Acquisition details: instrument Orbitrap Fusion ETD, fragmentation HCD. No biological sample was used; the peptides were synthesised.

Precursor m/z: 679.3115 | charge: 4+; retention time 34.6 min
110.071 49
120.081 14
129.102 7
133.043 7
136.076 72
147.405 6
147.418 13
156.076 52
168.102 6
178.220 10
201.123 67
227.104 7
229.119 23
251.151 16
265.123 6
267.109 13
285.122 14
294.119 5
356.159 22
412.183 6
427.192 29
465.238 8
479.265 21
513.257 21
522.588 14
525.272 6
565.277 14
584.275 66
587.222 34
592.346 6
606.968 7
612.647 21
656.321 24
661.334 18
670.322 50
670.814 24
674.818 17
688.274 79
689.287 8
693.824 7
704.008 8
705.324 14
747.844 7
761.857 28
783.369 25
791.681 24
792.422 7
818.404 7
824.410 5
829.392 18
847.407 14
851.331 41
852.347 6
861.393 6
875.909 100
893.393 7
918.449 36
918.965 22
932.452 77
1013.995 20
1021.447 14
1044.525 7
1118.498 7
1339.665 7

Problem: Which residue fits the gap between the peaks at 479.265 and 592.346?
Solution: Observed difference: 113.081. Matching residue: leucine or isoleucine (L/I). Residue mass: 113.084.

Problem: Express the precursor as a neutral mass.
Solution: With 1.00728 as the proton mass, (m/z − 1.00728) × 4 = 2713.217 Da.

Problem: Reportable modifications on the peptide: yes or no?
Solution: Yes. Mods: carbamidomethylation on C20.

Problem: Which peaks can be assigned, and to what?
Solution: y1 (156.076), y2 (285.122), y3 (356.159), y4 (427.192), y5 (587.222), y5++ (294.119), y6 (688.274), y7 (851.331), y9 (1021.447), y16++ (893.393), y20++ (1118.498), y21+++ (791.681), y22+++ (829.392), b2 (229.119), b4 (479.265), b5 (592.346), b7 (792.422), b8++ (465.238), b9 (1044.525), b12 (1339.665), b12++ (670.322), b14++ (783.369), b14+++ (522.588), b15++ (847.407), b15+++ (565.277), b16++ (875.909), b16+++ (584.275), b17++ (932.452), b18++ (1013.995), y2-H2O (267.109), y13-H2O++ (747.844), b12-H2O++ (661.334), a2 (201.123), p-H2O++++ (674.818), int. PE (227.104), int. LH (251.151), int. YT (265.123), int. PEQG (412.183), int. PEQGL (525.272), immonium H (110.071), immonium C(cam) (133.043), immonium Y (136.076), b12++ iso1 (670.814), y6 iso1 (689.287), y7 iso1 (852.347)

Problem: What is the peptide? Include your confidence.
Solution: DILHLAEHDGTHPEQGLYTC(cam)AAEH
Assignment confidence: confident

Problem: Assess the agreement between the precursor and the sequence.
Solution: The deviation from the calculated m/z of 679.3120 is -0.8 ppm.

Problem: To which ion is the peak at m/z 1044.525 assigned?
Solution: That's b9 at m/z 1044.525, in other words the first 9 residues (DILHLAEHD), charge 1+.

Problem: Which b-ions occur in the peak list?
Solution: b2, b4, b5, b7, b8, b9, b12, b14, b15, b16, b17 and b18.